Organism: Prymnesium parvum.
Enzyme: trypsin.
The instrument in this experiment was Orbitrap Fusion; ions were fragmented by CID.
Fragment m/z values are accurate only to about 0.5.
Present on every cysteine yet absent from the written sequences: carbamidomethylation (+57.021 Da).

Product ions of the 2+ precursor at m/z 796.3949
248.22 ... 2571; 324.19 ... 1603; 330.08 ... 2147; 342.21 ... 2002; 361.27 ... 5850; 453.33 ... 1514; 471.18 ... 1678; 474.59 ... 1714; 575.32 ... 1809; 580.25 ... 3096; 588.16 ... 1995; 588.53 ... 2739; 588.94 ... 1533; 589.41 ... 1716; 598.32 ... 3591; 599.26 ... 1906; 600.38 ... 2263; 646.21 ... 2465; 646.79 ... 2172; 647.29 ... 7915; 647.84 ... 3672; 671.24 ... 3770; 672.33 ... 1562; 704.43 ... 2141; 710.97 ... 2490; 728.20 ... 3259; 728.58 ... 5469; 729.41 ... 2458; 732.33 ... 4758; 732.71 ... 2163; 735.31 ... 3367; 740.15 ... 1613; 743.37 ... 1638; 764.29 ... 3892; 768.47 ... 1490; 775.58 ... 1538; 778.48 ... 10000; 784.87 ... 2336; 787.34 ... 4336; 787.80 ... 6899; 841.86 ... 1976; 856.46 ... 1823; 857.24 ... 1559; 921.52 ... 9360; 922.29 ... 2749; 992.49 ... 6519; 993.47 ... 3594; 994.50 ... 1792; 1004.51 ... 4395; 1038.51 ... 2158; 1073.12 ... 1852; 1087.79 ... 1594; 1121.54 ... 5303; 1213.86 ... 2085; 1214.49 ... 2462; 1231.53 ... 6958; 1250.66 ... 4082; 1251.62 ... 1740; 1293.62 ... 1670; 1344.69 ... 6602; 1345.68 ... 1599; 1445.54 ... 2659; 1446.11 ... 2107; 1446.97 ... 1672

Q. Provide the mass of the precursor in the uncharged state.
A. A neutral mass of 1590.775 Da follows from (m/z − 1.00728) × 2.

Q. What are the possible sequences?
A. ELVEEAEGM(+15.99)NILTK
Match confidence: secure, 99%

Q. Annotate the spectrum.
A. y2 (248.22) | y3 (361.27) | y5 (588.53) | y6 (735.31) | y8 (921.52) | y9 (992.49) | y10 (1121.54) | y11 (1250.66) | y13++ (732.33) | b3 (342.21) | b4 (471.18) | b5 (600.38) | b6 (671.24) | b9 (1004.51) | b11 (1231.53) | b12 (1344.69) | b3-H2O (324.19) | b4-H2O (453.33) | b11-NH3 (1214.49) | p-H2O++ (787.80) | b6 M+1 (672.33) | y9 M+1 (993.47) | y11 M+1 (1251.62) | b12 M+1 (1345.68)

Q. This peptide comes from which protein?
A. Nodulation protein E (AB1Y20_014637, A0AB34IBD7), residues 422 to 435.

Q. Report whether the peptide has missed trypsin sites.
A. Missed sites: 0.

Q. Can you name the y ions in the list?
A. y2, y3, y5, y6, y8, y9, y10, y11 and y13.